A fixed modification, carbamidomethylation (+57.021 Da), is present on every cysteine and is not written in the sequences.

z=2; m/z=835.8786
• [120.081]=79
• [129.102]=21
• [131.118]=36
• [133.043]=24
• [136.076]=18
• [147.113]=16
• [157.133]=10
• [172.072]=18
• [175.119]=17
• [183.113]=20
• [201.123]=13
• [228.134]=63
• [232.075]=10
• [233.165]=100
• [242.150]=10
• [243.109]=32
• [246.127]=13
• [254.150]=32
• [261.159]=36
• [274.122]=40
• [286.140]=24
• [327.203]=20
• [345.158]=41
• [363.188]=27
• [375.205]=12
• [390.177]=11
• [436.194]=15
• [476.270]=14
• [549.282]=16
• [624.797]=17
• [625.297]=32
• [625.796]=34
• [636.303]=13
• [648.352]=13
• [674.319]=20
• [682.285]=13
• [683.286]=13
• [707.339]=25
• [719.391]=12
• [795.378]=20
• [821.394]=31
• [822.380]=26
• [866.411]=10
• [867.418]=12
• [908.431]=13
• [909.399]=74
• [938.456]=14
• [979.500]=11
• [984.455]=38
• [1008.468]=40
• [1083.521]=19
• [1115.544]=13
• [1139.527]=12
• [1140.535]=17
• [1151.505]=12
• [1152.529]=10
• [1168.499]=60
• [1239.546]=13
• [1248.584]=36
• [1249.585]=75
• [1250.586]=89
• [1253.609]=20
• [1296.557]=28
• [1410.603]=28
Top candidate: FINGACVSDACITDK - 99%
Mods: only the fixed ones
Molecular formula: C69H111N19O25S2
Calculated mass: 1669.7440 Da
Mass error: -0.8 ppm
Bond coverage: 11 of 14
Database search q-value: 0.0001
Source protein: Tenascin-like protein (GL50803_008687, A8BWN3)
Protein positions: 456-470
Interpreted peaks:
147.113 y1
363.188 y3
476.270 y4
636.303 y5
707.339 y6
909.399 y8
1008.468 y9
1168.499 y10
1239.546 y11
1296.557 y12
1410.603 y13
261.159 b2
375.205 b3
129.102 y1-H2O
233.165 a2
243.109 int. NGA
345.158 int. ACI
120.081 immonium F
133.043 immonium C(cam)

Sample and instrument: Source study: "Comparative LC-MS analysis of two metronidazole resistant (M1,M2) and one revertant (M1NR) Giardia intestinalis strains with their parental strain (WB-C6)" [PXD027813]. The sample was prepared from Giardia lamblia ATCC 50803. Trophozoites grown to 80% confluence in TYI-S-33, PBS-washed pellets lysed in octyl glucopyranoside/6 M urea, reduced, alkylated, on-filter trypsin digest; label-free 150 min C18 reversed-phase gradient on Q Exactive Plus Orbitrap. Experimental condition: material: trophozoite cells; medium: TYI-S-33; strain: WB-C6; genotype: parental, metronidazole sensitive. The proteins had been digested by trypsin. Instrument: Q Exactive Plus (fragmentation by HCD).